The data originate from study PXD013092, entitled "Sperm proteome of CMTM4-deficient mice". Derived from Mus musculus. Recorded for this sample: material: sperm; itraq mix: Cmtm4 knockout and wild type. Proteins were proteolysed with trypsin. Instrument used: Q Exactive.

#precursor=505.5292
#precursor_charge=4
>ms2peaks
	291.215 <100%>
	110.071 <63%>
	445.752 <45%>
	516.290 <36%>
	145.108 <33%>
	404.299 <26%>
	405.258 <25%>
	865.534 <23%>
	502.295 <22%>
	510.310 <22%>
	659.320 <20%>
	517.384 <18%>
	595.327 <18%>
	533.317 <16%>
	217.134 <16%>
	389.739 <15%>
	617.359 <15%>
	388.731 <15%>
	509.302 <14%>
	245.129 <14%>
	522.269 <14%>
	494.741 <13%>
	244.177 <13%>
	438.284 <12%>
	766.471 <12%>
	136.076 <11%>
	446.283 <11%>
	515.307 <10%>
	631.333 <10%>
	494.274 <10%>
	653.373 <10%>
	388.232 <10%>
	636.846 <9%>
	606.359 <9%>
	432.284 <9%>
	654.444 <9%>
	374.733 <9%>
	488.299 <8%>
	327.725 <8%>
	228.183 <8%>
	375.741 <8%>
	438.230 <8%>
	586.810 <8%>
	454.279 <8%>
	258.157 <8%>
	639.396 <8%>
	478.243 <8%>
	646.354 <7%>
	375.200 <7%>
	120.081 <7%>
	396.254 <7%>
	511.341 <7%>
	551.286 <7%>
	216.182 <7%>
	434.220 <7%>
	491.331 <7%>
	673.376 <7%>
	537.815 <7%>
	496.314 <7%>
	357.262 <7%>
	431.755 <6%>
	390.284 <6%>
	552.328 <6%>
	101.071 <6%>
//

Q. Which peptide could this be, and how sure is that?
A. (itraq4)-ETFHPFVPEHHLIK(itraq4)
Posterior probability: 99%

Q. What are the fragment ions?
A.
291.22: y1
110.07: imm. H
145.11: tag ion
404.30: y2
517.38: y3
509.30: y7++
522.27: b3
494.27: a3
654.44: y4
327.73: y4++
375.20: b2
120.08: imm. F
396.25: y5++

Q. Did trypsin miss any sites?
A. No.

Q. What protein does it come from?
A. Glycoprotein-N-acetylgalactosamine 3-beta-galactosyltransferase 1 (C1galt1, Q9JJ06), residues 264 to 277.

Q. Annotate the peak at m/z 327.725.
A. The signal at m/z 327.725 corresponds to y4++, namely the last 4 residues (HLIK), charge 2+.

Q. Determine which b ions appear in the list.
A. b2 and b3.